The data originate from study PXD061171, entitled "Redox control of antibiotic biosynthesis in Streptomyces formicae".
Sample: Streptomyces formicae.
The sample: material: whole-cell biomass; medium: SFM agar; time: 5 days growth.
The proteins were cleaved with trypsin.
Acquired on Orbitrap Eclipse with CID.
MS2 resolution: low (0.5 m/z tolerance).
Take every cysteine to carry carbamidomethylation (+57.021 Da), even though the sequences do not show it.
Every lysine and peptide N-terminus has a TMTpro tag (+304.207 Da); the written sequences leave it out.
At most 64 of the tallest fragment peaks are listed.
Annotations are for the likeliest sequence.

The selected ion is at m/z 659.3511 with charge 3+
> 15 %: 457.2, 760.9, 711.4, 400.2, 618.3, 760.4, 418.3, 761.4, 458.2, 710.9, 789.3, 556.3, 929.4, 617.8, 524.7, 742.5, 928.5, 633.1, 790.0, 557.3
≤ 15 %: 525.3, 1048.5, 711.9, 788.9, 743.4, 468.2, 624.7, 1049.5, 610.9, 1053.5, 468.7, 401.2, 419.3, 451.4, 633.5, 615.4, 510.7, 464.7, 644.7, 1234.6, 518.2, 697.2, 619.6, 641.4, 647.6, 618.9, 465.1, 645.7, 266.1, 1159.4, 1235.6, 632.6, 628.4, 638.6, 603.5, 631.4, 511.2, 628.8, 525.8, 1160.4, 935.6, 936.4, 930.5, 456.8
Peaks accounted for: y3 +PQR at 400.2, y4 +G at 457.2, y5 +V at 556.3, y6 +W at 742.5, y7 +W at 928.5, y7++ at 464.7, b1 +I at 418.3, b6++ at 468.2, b7 +I at 1048.5, b7++ at 524.7, b8 +W at 1234.6, b8++ at 617.8, b9++ +W at 710.9, b10++ +V at 760.9, b11++ +G at 788.9, b4-H2O at 641.4, a4 at 631.4, y3 isotope at 401.2, b1 isotope at 419.3, y4 isotope at 458.2, y6 isotope at 743.4, b7 isotope at 1049.5, b8 isotope at 1235.6
Putative IDs:
  IPGSM[+15.9949]EIWWVGPQR: secure, 99%
Modifications: oxidation on M5; Theoretical neutral mass: 1975.0310 Da; Precursor mass error: +0.2 ppm; Bonds covered: 7 of 13; From protein: Uncharacterized protein (KY5_0722c, A0A291Q1W8); Position in protein: 277-290; Taxon: Streptomyces formicae; Measured neutral mass: 1975.031 Da; Residues whose order the peaks leave open: P2-E6, P12-R14